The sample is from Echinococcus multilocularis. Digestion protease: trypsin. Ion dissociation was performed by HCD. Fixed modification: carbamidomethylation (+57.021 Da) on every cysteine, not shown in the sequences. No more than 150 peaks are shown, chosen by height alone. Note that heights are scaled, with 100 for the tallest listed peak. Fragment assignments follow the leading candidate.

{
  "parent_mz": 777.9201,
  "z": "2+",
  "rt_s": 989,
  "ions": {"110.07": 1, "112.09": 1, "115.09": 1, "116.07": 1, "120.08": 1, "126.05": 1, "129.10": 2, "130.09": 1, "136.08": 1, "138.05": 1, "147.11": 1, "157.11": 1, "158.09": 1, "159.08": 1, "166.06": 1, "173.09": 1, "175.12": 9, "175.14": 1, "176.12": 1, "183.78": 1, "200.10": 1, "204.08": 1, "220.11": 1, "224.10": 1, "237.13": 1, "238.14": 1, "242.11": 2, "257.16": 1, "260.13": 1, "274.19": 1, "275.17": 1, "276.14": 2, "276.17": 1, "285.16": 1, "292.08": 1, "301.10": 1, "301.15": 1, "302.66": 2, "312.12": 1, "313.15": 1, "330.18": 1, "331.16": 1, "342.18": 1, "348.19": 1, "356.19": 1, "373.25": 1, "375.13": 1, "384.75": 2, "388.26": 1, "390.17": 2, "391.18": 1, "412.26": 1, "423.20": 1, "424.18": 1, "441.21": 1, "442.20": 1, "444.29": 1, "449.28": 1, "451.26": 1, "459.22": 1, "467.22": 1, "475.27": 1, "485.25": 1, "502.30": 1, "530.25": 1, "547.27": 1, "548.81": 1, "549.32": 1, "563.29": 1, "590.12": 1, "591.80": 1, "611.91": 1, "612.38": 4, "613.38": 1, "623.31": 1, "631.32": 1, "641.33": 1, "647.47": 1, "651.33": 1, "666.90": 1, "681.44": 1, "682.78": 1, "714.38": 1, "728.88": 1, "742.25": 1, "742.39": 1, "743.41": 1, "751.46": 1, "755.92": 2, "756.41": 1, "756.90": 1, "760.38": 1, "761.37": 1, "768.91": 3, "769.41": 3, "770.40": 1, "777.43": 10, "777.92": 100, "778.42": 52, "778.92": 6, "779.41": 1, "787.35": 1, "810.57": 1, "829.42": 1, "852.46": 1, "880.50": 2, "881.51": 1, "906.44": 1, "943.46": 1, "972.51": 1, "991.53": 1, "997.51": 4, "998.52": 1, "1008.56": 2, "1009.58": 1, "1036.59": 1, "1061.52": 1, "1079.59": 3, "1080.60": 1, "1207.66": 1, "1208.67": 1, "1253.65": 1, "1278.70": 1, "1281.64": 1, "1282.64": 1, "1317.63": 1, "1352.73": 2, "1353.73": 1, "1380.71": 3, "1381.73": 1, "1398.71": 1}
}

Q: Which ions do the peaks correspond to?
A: imm. R-NH3 112.09, y1-H2O 157.11, y1-NH3 158.09, b2 159.08, TA internal 173.09, y1 175.12, y1+i 176.12, AQ internal 200.10, b3-H2O 242.11, y2-NH3 257.16, b3 260.13, y2 274.19, TAQ internal 301.15, b4-H2O 313.15, b4 331.16, y3 373.25, y7^2 384.75, b5-H2O 441.21, b5-NH3 442.20, y4 444.29, b5 459.22, AQER internal 485.25, b6 530.25, b11-H2O^2 547.27, y10^2 548.81, b12^2 591.80, y6 612.38, y6+i 613.38, b13^2 641.33, y14^2 742.39, y7-NH3 751.46, p-H2O^2 768.91, p-NH3^2 769.41, p^2 777.92, p^2+i 778.42, p^2+2i 778.92, b8 787.35, y8-NH3 880.50, b9 943.46, y9-NH3 1008.56, y10-NH3 1079.59, y10-NH3+i 1080.60, y11-NH3 1207.66, y11-NH3+i 1208.67, y12-NH3 1278.70, b13 1281.64, b13+i 1282.64, a14 1352.73, a14+i 1353.73, b14 1380.71

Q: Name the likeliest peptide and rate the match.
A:
1. ASTAQAQERPAAVVR [very high]

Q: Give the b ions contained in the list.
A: b2, b3, b4, b5, b6, b8, b9, b12, b13 and b14.

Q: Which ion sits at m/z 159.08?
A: m/z 159.08 is labelled b2, which refers to the first 2 residues (AS), charge 1+.